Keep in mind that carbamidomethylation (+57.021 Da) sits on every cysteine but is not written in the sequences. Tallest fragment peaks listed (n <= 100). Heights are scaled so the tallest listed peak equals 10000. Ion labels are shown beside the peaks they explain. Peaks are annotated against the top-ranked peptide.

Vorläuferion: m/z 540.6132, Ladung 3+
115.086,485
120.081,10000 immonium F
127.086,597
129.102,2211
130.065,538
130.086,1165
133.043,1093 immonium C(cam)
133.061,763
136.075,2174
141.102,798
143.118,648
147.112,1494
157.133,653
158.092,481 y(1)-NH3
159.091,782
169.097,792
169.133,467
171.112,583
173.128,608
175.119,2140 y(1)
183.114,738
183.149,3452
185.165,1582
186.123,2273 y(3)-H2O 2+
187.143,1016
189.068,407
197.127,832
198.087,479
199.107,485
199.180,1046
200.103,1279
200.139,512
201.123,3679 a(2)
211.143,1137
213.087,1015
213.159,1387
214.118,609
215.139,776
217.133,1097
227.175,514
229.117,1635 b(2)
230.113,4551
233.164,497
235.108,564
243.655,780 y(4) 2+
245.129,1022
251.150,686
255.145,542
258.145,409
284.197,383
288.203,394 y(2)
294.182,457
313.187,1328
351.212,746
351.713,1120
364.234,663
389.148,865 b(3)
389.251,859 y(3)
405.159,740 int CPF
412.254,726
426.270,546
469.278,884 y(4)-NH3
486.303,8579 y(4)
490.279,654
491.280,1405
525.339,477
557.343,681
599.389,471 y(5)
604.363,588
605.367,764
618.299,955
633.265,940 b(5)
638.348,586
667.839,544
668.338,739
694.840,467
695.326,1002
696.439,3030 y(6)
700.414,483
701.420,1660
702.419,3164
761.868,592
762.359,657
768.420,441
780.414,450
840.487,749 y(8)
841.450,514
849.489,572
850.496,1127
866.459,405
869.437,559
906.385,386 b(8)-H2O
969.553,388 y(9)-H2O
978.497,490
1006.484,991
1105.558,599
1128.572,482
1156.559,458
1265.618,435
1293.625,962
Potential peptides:
#1 LDCPFFGSPIPTLR (0.99)
Modifications: only the fixed ones | Share of listed intensity explained: 36% | Cleavages seen: 10 of 13 | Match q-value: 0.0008 | Source protein: Neurofascin (Nfasc, Q810U3) | Taxon: Mus musculus | Order not shown by the fragments: L1-D2, P4-F5, G7-S8

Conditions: Sample source (organism): Mus musculus. Sample conditions: genotype: wild type. The digest was prepared with trypsin. MS/MS on Q Exactive Plus, fragmentation by HCD.